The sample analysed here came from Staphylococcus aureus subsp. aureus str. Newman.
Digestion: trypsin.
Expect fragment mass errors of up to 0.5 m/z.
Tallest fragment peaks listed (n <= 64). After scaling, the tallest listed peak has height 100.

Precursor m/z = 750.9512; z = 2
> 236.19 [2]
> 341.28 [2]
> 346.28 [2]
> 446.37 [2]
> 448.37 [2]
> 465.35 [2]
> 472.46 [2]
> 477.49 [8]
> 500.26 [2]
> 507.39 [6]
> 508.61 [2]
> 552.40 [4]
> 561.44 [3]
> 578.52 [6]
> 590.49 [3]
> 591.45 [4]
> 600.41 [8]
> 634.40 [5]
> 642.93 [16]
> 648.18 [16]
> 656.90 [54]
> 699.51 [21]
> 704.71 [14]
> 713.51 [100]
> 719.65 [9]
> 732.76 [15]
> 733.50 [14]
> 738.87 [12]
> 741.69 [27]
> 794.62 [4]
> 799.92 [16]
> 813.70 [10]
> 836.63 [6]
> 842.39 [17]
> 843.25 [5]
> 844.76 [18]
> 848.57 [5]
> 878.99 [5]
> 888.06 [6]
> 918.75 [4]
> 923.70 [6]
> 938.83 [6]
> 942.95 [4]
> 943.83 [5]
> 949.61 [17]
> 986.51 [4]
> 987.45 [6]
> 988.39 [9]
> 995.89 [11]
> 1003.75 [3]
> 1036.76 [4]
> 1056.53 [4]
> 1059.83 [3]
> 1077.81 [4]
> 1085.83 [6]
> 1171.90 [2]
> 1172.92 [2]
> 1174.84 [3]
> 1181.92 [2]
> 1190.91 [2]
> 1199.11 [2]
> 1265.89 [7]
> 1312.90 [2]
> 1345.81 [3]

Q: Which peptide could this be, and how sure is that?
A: VK[Label:13C(6)15N(2)]TQIEELK[Label:13C(6)15N(2)]NILG
Estimated confidence: firm, 99%
Also possible: nothing close

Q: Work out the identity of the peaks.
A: 713.51 = b12++, 656.90 = b11++, 949.61 = b8, 648.18 = b11-H2O++, 704.71 = b12-H2O++, 600.41 = b10++, 1265.89 = y11, 1085.83 = b9, 578.52 = b5, 836.63 = b7, 923.70 = y8, 794.62 = y7, 552.40 = y5, 1036.76 = y9, 561.44 = b5-NH3, 1181.92 = b10-H2O, 465.35 = b4, 1312.90 = b11, 448.37 = b4-NH3

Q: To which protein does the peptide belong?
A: thioredoxin-dependent peroxiredoxin (NWMN_1755, A0A0H3K9A6), residues 139 to 151.